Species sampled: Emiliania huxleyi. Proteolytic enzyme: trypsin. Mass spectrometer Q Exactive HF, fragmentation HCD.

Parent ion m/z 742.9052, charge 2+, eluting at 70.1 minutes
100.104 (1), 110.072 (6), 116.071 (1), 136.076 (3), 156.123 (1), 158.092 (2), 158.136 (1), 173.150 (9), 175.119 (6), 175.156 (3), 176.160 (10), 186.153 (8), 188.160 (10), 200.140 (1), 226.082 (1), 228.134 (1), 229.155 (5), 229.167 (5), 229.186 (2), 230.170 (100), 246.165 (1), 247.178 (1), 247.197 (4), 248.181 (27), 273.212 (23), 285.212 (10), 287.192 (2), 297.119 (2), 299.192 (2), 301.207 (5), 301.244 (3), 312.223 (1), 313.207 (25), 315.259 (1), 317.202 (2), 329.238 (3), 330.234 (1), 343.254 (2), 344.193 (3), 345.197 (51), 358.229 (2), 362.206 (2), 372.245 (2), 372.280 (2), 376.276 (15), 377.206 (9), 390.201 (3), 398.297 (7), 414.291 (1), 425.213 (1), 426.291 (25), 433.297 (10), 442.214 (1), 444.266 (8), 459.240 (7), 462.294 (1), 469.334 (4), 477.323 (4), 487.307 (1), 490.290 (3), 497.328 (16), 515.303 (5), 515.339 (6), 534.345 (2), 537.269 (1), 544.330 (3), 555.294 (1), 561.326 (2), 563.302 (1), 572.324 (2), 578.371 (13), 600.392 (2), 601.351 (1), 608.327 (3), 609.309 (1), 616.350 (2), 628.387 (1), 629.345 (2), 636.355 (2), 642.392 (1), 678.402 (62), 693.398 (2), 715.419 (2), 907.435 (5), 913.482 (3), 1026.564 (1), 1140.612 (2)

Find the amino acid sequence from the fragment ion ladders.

Given a precursor m/z of 742.9052 and a charge of 2+, the neutral mass equals 1483.796 Da.

For the y series, read from the C-terminus and start from water plus a proton (19.018):
y1 376.276: +357.258 = K(+229.16)
y2 477.323: +101.047 = T
y3 578.371: +101.048 = T
y4 693.398: +115.027 = D
y6 913.482: +220.084 = a gap (could be G + Y, in either order)
y7 1026.564: +113.082 = L/I
y8 1140.612: +114.048 = N
MH+ exceeds the last y ion by 344.19, corresponding to tentatively D, after taking off the terminal +229.16

The b ladder begins at 1.007 (a proton) and is read from the N-terminus:
b1 345.197: +344.190 = tentatively D, after taking off the terminal +229.16
b2 459.240: +114.043 = N
b3 572.324: +113.084 = L/I
b4 629.345: +57.021 = G
b6 907.435: +278.090 = a gap (could be D + Y, or F + M, or M + M(+15.99), in either order)
Step from the final b ion to the whole peptide (MH+ - H2O): 559.36 = a stretch of undetermined residues

b 629.345 plus y 693.398 differs from the neutral mass plus two protons by 163.07 = Y

That gives <gap 344.190>NLGYDTTK(tmt); these steps do not settle the rest. L is written for L/I.

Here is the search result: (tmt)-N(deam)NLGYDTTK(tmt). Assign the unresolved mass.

Gap 344.190 -> (tmt)-N(deam) (344.190)
Peptide mass: 1483.792 Da (calculated).

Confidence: 0.99
Matched peaks:
mz,ion
230.17,intact tag
345.20,b1
376.28,y1
578.37,y3
459.24,b2
907.44,b6
477.32,y2
913.48,y6
136.08,imm. Y
544.33,a3
1140.61,y8
629.35,b4
693.40,y4
317.20,a1
572.32,b3
442.21,b2-NH3
601.35,a4
555.29,b3-NH3
1026.56,y7